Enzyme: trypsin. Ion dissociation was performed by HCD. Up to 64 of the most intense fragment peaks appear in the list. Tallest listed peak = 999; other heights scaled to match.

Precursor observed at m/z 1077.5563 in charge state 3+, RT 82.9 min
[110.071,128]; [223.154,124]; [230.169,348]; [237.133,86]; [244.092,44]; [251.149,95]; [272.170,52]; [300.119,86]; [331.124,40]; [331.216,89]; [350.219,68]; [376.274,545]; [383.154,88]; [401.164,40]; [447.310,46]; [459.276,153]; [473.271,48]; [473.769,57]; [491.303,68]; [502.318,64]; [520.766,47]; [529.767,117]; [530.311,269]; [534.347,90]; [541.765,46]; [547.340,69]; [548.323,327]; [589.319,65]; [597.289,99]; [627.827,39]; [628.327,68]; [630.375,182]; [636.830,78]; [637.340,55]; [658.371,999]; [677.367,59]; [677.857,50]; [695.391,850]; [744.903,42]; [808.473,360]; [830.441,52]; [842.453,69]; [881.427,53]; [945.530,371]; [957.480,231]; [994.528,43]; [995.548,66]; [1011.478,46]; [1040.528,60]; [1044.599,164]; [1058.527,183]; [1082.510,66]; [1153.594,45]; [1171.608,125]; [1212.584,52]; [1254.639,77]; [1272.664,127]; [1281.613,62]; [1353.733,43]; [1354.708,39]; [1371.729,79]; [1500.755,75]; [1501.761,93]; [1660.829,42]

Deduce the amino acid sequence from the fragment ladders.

The precursor's neutral mass is 3229.647 Da, given m/z 1077.5563 and charge 3+.

y ladder as read from the C-terminus, with water plus a proton (19.018) as the base:
y1 376.274: +357.256 = K(+229.16)
y2 491.303: +115.029 = D
y3 548.323: +57.020 = G
y4 695.391: +147.068 = F
y5 808.473: +113.082 = L/I
y6 945.530: +137.057 = H
y7 1044.599: +99.069 = V
MH+ exceeds the last y ion by 2186.06, corresponding to a gap of unknown composition

b series, read from the N-terminus, beginning at a proton (1.007):
b1 331.216: +330.209 = T with the terminal +229.16
b2 459.276: +128.060 = Q
b3 530.311: +71.035 = A
b4 658.371: +128.060 = Q
b6 842.453: +184.082 = maybe P + S; order not shown
b7 957.480: +115.027 = D
b8 1058.527: +101.047 = T
b9 1171.608: +113.081 = L/I
b10 1272.664: +101.056 = T
b11 1371.729: +99.065 = V
b12 1500.755: +129.026 = E

b 1500.755 plus y 1044.599 differs from the neutral mass plus two protons by 686.31 = a gap of unknown composition

The steps fix [TMT6plex]-TQAQ{184.082}DTLTVE{686.31}VHLFGDK[TMT6plex], where a mass stands for residues that they leave open. Leu and Ile weigh the same, so both are written L.

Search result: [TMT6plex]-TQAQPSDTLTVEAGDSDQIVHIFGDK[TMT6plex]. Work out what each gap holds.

184.082: PS, 184.085 by calculation
686.31: AGDSDQI, 686.287 by calculation
The whole peptide comes to 3229.651 Da, against 3229.647 measured.

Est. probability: 99%
Assignments: 376.27 (y1), 491.30 (y2), 548.32 (y3), 695.39 (y4), 808.47 (y5), 945.53 (y6), 473.27 (y6(2+)), 1044.60 (y7), 331.22 (b1), 459.28 (b2), 530.31 (b3), 658.37 (b4), 842.45 (b6), 957.48 (b7), 1058.53 (b8), 1171.61 (b9), 1272.66 (b10), 1371.73 (b11), 1500.76 (b12), 1040.53 (b8-H2O), 1153.59 (b9-H2O), 1254.64 (b10-H2O), 1354.71 (b11-NH3), 502.32 (a3), 630.38 (a4), 223.15 (int HI-CO), 237.13 (int VH), 244.09 (int DQ), 251.15 (int HI), 300.12 (int PSD), 331.12 (int SDQ), 350.22 (int IVH), 401.16 (int PSDT), 110.07 (Imm-H), 230.17 (cleaved tag), 473.77 (y6(2+) M+1), 1501.76 (b12 M+1)